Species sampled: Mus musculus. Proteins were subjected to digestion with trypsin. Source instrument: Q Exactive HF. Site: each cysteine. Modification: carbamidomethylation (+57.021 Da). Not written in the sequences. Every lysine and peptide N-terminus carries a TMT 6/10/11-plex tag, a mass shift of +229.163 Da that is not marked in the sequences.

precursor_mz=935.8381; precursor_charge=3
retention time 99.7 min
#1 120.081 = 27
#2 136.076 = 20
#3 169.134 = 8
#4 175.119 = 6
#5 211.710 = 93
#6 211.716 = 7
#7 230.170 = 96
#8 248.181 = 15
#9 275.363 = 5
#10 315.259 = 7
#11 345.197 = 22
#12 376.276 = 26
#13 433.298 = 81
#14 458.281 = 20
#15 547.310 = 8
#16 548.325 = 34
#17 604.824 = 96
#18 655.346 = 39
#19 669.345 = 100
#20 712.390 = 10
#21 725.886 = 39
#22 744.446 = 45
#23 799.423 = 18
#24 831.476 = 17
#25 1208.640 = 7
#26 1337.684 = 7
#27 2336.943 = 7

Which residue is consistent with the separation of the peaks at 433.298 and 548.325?
The observed gap, 115.027, agrees with the residue mass of aspartate (D), 115.027.

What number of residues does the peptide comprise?
It has 18 residues.

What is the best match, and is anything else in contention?
DKPMYDEIFYTLSPVDGK (0.99)

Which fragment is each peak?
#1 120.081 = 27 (immonium F)
#2 136.076 = 20 (immonium Y)
#3 169.134 = 8 (?)
#4 175.119 = 6 (?)
#5 211.710 = 93 (?)
#6 211.716 = 7 (?)
#7 230.170 = 96 (whole tag)
#8 248.181 = 15 (?)
#9 275.363 = 5 (?)
#10 315.259 = 7 (?)
#11 345.197 = 22 (b1)
#12 376.276 = 26 (y1)
#13 433.298 = 81 (y2)
#14 458.281 = 20 (?)
#15 547.310 = 8 (b5 2+)
#16 548.325 = 34 (y3)
#17 604.824 = 96 (b6 2+)
#18 655.346 = 39 (?)
#19 669.345 = 100 (b7 2+)
#20 712.390 = 10 (?)
#21 725.886 = 39 (b8 2+)
#22 744.446 = 45 (y5)
#23 799.423 = 18 (b9 2+)
#24 831.476 = 17 (y6)
#25 1208.640 = 7 (b6)
#26 1337.684 = 7 (b7)
#27 2336.943 = 7 (?)

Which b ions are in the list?
b1, b5, b6, b7, b8 and b9.

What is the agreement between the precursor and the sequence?
By calculation the m/z is 935.8378, which means an error of +0.3 ppm.

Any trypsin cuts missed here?
Count: 0.

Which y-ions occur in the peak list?
y1, y2, y3, y5 and y6.